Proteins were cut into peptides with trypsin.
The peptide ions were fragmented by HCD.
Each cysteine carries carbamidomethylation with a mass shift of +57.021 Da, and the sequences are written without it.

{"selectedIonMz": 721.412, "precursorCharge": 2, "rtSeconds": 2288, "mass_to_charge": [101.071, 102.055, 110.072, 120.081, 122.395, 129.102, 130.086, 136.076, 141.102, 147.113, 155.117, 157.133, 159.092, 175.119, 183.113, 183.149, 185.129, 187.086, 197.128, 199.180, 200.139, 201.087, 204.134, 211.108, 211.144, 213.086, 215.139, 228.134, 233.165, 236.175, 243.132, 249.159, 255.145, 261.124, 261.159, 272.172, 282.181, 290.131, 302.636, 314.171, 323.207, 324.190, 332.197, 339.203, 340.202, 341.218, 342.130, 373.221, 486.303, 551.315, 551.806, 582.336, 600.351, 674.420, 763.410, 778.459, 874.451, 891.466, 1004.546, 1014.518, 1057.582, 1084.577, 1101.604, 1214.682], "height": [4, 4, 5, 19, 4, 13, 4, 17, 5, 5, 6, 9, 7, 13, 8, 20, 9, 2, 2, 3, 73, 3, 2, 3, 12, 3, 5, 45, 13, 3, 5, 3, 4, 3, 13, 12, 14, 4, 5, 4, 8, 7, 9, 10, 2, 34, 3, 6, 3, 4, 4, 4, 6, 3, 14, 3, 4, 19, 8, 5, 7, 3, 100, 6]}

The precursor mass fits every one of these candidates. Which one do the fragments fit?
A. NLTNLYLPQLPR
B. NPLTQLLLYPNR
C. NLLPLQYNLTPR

NLLPLQYNLTPR, choice C.

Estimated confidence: confident, 99%
Peaks accounted for: 101.071: immonium Q, 136.076: immonium Y, 175.119: y1, 183.149: int. LP-CO, 197.128: int. LT-H2O, 200.139: a2, 211.108: b2-NH3, 211.144: int. LP, 215.139: int. LT, 228.134: b2, 255.145: y2-NH3, 272.172: y2, 323.207: b3-H2O, 324.190: b3-NH3, 339.203: int. PLQ, 341.218: b3, 373.221: y3, 486.303: y4, 582.336: y5-H2O, 600.351: y5, 763.410: y6, 891.466: y7, 1004.546: y8, 1084.577: y9-NH3, 1101.604: y9, 1214.682: y10